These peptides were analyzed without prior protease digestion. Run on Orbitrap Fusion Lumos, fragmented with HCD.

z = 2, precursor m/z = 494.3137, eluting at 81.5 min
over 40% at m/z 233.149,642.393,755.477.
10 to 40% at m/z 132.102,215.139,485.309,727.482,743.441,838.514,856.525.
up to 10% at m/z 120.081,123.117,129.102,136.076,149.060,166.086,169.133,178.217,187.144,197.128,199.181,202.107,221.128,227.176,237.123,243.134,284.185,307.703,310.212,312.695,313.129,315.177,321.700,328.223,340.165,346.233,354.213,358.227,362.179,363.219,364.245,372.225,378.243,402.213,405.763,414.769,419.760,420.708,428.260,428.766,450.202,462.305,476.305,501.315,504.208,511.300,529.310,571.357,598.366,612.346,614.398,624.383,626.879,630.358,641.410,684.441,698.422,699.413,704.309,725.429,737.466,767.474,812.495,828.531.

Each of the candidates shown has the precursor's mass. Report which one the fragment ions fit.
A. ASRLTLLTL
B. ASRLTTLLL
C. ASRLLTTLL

The peptide is ASRLTLLTL (A).

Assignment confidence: 99%
Assignments: y1 132.102; int(LL-CO) 199.181; y2-H2O 215.139; int(LL) 227.176; y2 233.149; b6-H2O(2+) 312.695; b3 315.177; b6(2+) 321.700; y3-H2O 328.223; y3 346.233; b7(2+) 378.243; b8-H2O(2+) 419.760; b4 428.260; b8(2+) 428.766; precursor-H2O(2+) 485.309; a5 501.315; b5-H2O 511.300; b5 529.310; a6 614.398; b6-H2O 624.383; b6 642.393; a7 727.482; b7-H2O 737.466; b7 755.477; a8 828.531; b8-H2O 838.514; b8 856.525